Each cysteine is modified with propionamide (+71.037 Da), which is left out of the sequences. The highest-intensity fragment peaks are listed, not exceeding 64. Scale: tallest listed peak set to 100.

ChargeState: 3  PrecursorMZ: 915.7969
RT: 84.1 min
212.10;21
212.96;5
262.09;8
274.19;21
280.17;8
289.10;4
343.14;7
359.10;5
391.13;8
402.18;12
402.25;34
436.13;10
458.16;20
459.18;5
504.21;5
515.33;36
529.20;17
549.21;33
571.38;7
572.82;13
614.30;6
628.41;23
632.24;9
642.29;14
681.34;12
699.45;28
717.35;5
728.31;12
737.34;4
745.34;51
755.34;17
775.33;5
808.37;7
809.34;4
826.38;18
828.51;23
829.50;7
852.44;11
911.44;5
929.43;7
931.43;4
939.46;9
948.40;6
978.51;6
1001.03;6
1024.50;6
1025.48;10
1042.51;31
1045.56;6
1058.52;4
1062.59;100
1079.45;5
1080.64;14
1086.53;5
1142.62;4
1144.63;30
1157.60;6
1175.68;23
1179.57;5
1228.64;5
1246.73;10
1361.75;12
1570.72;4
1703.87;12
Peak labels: 274.19 y2 +VR; 402.25 y3 +Q; 515.33 y4 +L; 628.41 y5 +L; 699.45 y6 +A; 828.51 y7 +E; 1062.59 y9 +FS; 1175.68 y10 +I; 1246.73 y11 +A; 1361.75 y12 +D; 1703.87 y15 +PNM; 852.44 y15^2; 1001.03 y18^2 +PSL; 402.18 b3 +ICN; 549.21 b4 +M(ox); 745.34 b6 +PV; 929.43 b8 +PS; 1042.51 b9 +L; 1570.72 b14; 1045.56 y9-17; 681.34 b6-64; 728.31 b6-17; 978.51 b9-64; 1024.50 b9-18; 1025.48 b9-17; 717.35 a6; 212.10 internal PN; 262.09 internal NM(ox); 289.10 internal CN; 343.14 internal PNM; 436.13 internal CNM(ox); 529.20 internal PNMDA; 642.29 internal PNMDAI
Leading candidate: ICNM(ox)PVPSLPNMDAIFSEALLQVR (prob. 99%)
Calculated monoisotopic mass: 2744.3700 Da; Error: -0.4 ppm; Bond coverage: 15 of 23; Taxon: Bos taurus

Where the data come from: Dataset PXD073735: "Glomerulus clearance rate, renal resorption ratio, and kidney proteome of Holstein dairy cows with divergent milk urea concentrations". Sample source (organism): Bos taurus. Conditions of this sample: strain: German Holstein; material: kidney cortex and medulla; medium: total mixed ration, 15% crude protein. Proteolysis was carried out with trypsin. Acquired on Q Exactive HF.